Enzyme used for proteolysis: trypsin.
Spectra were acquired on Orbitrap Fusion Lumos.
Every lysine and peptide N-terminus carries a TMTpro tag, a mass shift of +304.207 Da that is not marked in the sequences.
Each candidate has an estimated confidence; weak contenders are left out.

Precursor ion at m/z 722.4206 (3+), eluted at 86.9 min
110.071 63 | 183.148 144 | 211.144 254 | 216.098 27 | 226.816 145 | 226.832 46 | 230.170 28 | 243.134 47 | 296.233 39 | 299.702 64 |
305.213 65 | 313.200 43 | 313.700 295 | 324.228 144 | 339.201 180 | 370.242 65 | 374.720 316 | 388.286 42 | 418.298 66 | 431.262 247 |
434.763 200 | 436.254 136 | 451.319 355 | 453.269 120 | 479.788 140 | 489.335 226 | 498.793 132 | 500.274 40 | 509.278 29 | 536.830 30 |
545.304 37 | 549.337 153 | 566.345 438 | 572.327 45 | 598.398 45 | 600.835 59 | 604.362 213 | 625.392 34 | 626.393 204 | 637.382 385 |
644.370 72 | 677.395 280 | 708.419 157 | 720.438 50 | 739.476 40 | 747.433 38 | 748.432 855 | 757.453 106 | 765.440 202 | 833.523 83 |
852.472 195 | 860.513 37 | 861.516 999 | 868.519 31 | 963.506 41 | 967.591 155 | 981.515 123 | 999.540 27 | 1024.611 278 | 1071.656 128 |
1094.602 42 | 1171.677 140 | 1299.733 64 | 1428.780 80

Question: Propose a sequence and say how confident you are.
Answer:
* MLQALPLIESGAADK - 0.99

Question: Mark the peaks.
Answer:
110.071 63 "?" | 183.148 144 "internal LP-28" | 211.144 254 "internal LP" | 216.098 27 "internal SGA" | 226.816 145 "?" | 226.832 46 "?" | 230.170 28 "?" | 243.134 47 "internal IE" | 296.233 39 "?" | 299.702 64 "?" |
305.213 65 "whole tag" | 313.200 43 "?" | 313.700 295 "?" | 324.228 144 "internal LPL" | 339.201 180 "?" | 370.242 65 "?" | 374.720 316 "?" | 388.286 42 "?" | 418.298 66 "?" | 431.262 247 "?" |
434.763 200 "?" | 436.254 136 "b1" | 451.319 355 "y1" | 453.269 120 "internal PLIE" | 479.788 140 "?" | 489.335 226 "?" | 498.793 132 "?" | 500.274 40 "?" | 509.278 29 "?" | 536.830 30 "?" |
545.304 37 "?" | 549.337 153 "b2" | 566.345 438 "y2" | 572.327 45 "?" | 598.398 45 "?" | 600.835 59 "?" | 604.362 213 "?" | 625.392 34 "?" | 626.393 204 "?" | 637.382 385 "y3" |
644.370 72 "?" | 677.395 280 "b3" | 708.419 157 "y4" | 720.438 50 "a4" | 739.476 40 "?" | 747.433 38 "y5-18" | 748.432 855 "b4" | 757.453 106 "?" | 765.440 202 "y5" | 833.523 83 "a5" |
852.472 195 "y6" | 860.513 37 "?" | 861.516 999 "b5" | 868.519 31 "?" | 963.506 41 "y7-18" | 967.591 155 "?" | 981.515 123 "y7" | 999.540 27 "?" | 1024.611 278 "?" | 1071.656 128 "b7" |
1094.602 42 "y8" | 1171.677 140 "?" | 1299.733 64 "?" | 1428.780 80 "?"